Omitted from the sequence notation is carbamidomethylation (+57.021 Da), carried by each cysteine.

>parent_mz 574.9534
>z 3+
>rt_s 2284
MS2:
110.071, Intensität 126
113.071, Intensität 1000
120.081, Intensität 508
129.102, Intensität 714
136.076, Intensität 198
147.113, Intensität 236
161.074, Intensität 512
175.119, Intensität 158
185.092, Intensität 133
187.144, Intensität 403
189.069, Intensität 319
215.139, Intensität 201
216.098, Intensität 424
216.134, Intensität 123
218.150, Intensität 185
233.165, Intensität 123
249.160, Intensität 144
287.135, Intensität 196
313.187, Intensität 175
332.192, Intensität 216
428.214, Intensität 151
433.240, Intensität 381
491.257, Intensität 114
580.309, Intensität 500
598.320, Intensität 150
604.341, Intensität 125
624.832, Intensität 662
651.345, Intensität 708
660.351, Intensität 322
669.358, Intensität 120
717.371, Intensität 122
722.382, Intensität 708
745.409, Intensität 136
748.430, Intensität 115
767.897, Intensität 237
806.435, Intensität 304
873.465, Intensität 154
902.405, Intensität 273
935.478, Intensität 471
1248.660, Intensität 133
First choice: GMTNAPSKDVAAFTNAK [confident]
Modified residues: none
Formula: C73H119N21O25S
Calculated mass: 1721.8407 Da
Precursor mass error: -1.3 ppm
Explained intensity: 68%
Bonds covered: 12 of 16
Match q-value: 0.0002
Cleavage: one end was not made by the enzyme
Peak identities: 129.102 = y(1)-H2O | 722.382 = y(7) | 651.345 = y(6) | 624.832 = y(12)++ | 161.074 = a(2) | 120.081 = imm. F | 580.309 = y(5) | 216.098 = internal-TN | 433.240 = y(4) | 660.351 = y(13)++ | 189.069 = b(2) | 902.405 = b(9) | 767.897 = y(15)++ | 147.113 = y(1) | 332.192 = y(3) | 287.135 = internal-TNA | 218.150 = y(2) | 313.187 = internal-PSK | 428.214 = internal-PSKD | 598.320 = internal-PSKDVA | 1248.660 = y(12) | 185.092 = internal-PS | 216.134 = internal-SK | 717.371 = y(14)++

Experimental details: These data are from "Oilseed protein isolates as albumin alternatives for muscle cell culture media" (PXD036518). Recorded for this sample: organism: Brassica napus; material: rapeseed protein isolate; extract: alkaline extraction, acid precipitation, soluble at pH 7.2, ultrafiltration 3 kDa. Protease for the digest: trypsin. Instrument: Orbitrap Exploris 480 (fragmentation by HCD).